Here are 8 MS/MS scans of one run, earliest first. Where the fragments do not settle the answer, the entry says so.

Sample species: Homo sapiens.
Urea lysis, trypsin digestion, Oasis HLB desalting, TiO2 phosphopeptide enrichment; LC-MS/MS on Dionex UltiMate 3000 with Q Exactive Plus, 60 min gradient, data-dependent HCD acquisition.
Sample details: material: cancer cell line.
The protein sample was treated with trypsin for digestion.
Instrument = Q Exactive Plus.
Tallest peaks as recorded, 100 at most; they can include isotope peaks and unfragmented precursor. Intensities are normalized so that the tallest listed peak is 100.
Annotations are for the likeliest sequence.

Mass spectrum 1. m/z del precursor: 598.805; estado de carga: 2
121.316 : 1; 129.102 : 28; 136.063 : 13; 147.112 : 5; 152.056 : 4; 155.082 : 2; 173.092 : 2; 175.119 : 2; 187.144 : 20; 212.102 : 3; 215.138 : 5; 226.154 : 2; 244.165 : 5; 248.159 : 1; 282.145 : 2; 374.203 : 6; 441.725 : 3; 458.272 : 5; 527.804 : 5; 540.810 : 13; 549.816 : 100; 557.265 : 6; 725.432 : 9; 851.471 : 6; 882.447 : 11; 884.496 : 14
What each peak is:
precursor-H3PO4 2+ 549.816
y1-H2O 129.102
a2 187.144
y9-H3PO4 884.496
b7 725.432
b9-H3PO4 851.471
y4-H3PO4 374.203
b2 215.138
y1 147.112
b4 458.272
y2 248.159
Interpretation: TISRPAVGS(ph)TK
Certainty: 95%
Other possibilities: none in contention

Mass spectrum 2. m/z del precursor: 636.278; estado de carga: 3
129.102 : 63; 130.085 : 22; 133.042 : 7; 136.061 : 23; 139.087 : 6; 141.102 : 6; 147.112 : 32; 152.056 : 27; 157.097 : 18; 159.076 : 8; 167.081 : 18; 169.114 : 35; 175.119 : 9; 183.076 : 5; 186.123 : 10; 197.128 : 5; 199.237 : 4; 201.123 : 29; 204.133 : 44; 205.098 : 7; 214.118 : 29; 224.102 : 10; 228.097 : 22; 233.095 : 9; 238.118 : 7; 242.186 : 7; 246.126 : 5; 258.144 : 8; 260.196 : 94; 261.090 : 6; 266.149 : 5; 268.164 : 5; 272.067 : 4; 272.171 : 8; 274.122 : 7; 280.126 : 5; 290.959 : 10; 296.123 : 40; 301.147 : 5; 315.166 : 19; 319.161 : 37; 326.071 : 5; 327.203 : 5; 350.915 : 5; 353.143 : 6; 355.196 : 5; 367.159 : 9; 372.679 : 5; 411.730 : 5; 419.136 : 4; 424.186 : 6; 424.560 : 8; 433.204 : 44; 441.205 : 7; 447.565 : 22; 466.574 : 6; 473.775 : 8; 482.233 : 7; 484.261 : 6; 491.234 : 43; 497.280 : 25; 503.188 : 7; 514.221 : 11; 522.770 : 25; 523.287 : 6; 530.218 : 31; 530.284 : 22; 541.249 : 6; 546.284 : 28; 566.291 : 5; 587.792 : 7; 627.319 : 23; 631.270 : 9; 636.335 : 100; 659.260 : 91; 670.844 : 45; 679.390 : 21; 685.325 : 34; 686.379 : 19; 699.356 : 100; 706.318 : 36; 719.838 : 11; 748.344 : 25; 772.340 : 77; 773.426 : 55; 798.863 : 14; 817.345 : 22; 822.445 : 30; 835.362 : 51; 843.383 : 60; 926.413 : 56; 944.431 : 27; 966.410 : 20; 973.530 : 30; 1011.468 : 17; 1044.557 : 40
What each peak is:
y2 260.196
y1-H2O 129.102
y8-H3PO4 773.426
y11-H3PO4 1044.557
y1 147.112
y10-H3PO4 973.530
b3 214.118
y1-NH3 130.085
y7-H3PO4 686.379
b4 315.166
a3 186.123
y2-H2O 242.186
b6-H3PO4 441.205
Interpretation: GGVTGS(ph)PEASISGS(ph)KGDLK
Certainty: 80%
Other possibilities: GGVTGS(ph)PEASIS(ph)GSKGDLK (confidence 15%)
Probably co-isolated: EREDEIATMEC(cam)INNGK (3+), giving y2 204.133, b4 530.218, b5 659.260, b7 843.383, b8 944.431

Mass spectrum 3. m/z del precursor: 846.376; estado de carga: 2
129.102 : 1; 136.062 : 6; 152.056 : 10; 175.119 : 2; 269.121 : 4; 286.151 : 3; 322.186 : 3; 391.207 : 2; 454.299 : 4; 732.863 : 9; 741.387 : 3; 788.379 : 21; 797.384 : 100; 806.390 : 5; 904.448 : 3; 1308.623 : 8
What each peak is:
precursor-H3PO4 2+ 797.384
y13-H3PO4 2+ 732.863
y12-H3PO4 1308.623
b2-NH3 269.121
b2 286.151
b8 904.448
y2 322.186
b7 741.387
y3-H3PO4 391.207
y1 175.119
Interpretation: ERPSSAIYPSDS(ph)FR
Certainty: 70%
Other possibilities: ERPSSAIYPS(ph)DSFR (confidence 25%)

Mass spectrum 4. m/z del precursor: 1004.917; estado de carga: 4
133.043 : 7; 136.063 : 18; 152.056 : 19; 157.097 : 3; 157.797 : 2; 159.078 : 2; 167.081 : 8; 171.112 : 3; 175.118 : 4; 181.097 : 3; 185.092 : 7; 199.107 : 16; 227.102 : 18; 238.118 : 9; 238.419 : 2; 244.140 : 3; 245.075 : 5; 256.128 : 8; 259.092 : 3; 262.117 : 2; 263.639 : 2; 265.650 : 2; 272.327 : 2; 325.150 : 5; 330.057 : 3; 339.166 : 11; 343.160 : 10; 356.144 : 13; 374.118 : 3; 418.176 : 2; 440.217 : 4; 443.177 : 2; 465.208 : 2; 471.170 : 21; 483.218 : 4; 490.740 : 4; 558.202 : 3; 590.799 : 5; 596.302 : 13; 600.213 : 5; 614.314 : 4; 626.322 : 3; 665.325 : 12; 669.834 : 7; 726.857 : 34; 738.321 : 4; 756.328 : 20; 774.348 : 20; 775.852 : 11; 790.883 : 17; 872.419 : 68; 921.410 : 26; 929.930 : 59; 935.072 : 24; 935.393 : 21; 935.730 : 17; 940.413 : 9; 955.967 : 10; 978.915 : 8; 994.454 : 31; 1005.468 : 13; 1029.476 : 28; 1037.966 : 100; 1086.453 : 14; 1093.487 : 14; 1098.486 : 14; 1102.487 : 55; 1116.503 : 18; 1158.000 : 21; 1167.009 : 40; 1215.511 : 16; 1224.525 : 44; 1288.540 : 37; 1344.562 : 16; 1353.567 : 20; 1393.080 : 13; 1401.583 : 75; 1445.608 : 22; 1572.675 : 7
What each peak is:
y17-H3PO4 2+ 1037.966
y14-H3PO4 2+ 872.419
y15-H3PO4 2+ 929.930
y18-H3PO4 2+ 1102.487
y20-H3PO4 2+ 1224.525
y19-H3PO4 2+ 1167.009
y12-H3PO4 2+ 726.857
y16-H3PO4 2+ 994.454
b11 1029.476
y14 2+ 921.410
y24-H3PO4 2+ 1445.608
y22 3+ 935.393
y3 471.170
b8-H2O 756.328
y22-H3PO4 2+ 1353.567
b8 774.348
internal-PE 227.102
b12 1116.503
y13-H3PO4 2+ 790.883
y22 3+ M+1 935.730
internal-PT 199.107
b12-H2O 1098.486
b7-H2O 596.302
internal-PEE 356.144
y12 2+ 775.852
b4-H2O 339.166
internal-GPTS 343.160
b3-H2O 238.118
b10-H2O 940.413
internal-PS-H2O 167.081
b3 256.128
y15 2+ 978.915
internal-PS 185.092
C(cam) immonium 133.043
y11-H3PO4 2+ 669.834
y9-H3PO4 2+ 590.799
internal-PEEDE 600.213
internal-ED 245.075
b6-H2O 483.218
b7 614.314
internal-PSASP 440.217
y7-H3PO4 2+ 490.740
y1 175.118
internal-PT-H2O 181.097
internal-PS-CO 157.097
y10-H3PO4 2+ 626.322
y2-H3PO4 244.140
internal-EE 259.092
internal-GL 171.112
internal-EED 374.118
internal-SPEE 443.177
internal-SGLC(cam) 418.176
b2 159.078
Interpretation: TGPTSGLC(cam)PSASPEEDEESEDYQNSASIHQWRES(ph)R
Certainty: 70%
Other possibilities: TGPTSGLC(cam)PSASPEEDEESEDYQNSAS(ph)IHQWRESR (confidence 25%)

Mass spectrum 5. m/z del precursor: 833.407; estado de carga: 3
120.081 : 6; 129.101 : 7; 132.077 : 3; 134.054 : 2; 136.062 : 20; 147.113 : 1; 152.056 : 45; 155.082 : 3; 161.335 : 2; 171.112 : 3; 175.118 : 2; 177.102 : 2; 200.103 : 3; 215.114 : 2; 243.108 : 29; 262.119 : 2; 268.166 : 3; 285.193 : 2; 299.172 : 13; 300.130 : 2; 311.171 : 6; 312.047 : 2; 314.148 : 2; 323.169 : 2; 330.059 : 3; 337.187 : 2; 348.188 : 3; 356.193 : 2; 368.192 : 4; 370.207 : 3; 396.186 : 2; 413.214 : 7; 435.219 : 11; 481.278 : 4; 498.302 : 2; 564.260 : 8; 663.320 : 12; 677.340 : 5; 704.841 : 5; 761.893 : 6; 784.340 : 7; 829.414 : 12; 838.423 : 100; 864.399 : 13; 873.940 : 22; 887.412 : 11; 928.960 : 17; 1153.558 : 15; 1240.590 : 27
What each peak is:
y18-H3PO4 2+ 838.423
b3 243.108
y13 1240.590
y19-H3PO4 2+ 873.940
y12 1153.558
internal-GQI 299.172
y18 2+ 887.412
y5 435.219
y6 564.260
y1-H2O 129.101
b5 413.214
y15-H3PO4 2+ 704.841
y7 677.340
y4 348.188
internal-PGL 268.166
internal-IG 171.112
internal-PG 155.082
internal-GLQA 370.207
internal-QA 200.103
b5-NH3 396.186
b4 356.193
a3 215.114
y1 147.113
Interpretation: GGQIGLQAPGLS(ph)VSGPQGHLESGSGK
Certainty: 95%
Other possibilities: none in contention

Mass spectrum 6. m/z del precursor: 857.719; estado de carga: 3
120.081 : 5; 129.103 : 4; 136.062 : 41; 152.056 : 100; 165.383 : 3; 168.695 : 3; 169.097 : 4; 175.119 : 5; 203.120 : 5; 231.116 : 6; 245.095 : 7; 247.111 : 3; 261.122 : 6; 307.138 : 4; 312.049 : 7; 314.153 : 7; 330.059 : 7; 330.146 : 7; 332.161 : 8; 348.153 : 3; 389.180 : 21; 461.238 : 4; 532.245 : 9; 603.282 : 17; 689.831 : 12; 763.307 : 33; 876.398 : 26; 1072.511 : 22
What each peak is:
y7 763.307
y8 876.398
y10 1072.511
internal-PYQ 389.180
y6 603.282
y5 532.245
b3-H2O 330.146
y1 175.119
b4 461.238
b2 247.111
b3 348.153
Interpretation: VM(ox)TIPYQPMPASS(ph)PVIC(cam)AGGQDR
Certainty: 65%
Other possibilities: VM(ox)TIPYQPMPAS(ph)SPVIC(cam)AGGQDR (confidence 15%); VM(ox)TIPY(ph)QPMPASSPVIC(cam)AGGQDR (confidence 5%); VMTIPY(ph)QPM(ox)PASSPVIC(cam)AGGQDR (confidence 5%)

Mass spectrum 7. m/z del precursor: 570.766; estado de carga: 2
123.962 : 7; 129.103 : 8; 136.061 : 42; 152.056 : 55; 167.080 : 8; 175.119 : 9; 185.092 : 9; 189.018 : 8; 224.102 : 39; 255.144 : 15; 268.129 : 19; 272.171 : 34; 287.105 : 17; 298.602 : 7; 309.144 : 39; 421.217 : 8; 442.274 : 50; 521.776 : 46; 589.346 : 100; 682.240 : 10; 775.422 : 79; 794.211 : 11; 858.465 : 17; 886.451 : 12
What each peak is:
y5 589.346
y6 775.422
y4 442.274
precursor-H3PO4 2+ 521.776
y2 272.171
b3-H3PO4 268.129
y7-H2O 858.465
y2-NH3 255.144
y1 175.119
b2-H3PO4 167.080
Interpretation: S(ph)PTWFGIPR
Certainty: 60%
Other possibilities: SPT(ph)WFGIPR (confidence 40%)

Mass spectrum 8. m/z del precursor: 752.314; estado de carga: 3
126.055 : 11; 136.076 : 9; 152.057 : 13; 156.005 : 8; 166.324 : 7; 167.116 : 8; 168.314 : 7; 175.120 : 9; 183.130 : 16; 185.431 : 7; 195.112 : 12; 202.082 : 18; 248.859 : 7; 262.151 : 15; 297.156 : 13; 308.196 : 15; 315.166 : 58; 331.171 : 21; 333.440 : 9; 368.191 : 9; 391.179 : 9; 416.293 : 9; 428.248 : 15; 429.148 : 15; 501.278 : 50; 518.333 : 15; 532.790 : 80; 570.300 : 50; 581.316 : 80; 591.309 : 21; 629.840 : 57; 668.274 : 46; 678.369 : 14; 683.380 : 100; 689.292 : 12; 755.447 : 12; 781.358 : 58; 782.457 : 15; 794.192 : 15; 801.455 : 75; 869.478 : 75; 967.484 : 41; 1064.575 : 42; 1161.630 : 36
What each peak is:
b3 315.166
y7-H3PO4 781.358
y5-H3PO4 501.278
y6-H3PO4 668.274
y3-H3PO4 331.171
b2 202.082
y3 429.148
y2 262.151
b4 428.248
b3-H2O 297.156
y1 175.120
y7-H3PO4 2+ 391.179
Interpretation: NSLLAGGDDDTMSVIS(ph)GIS(ph)SR
Certainty: 80%
Other possibilities: NSLLAGGDDDTMSVIS(ph)GISS(ph)R (confidence 5%)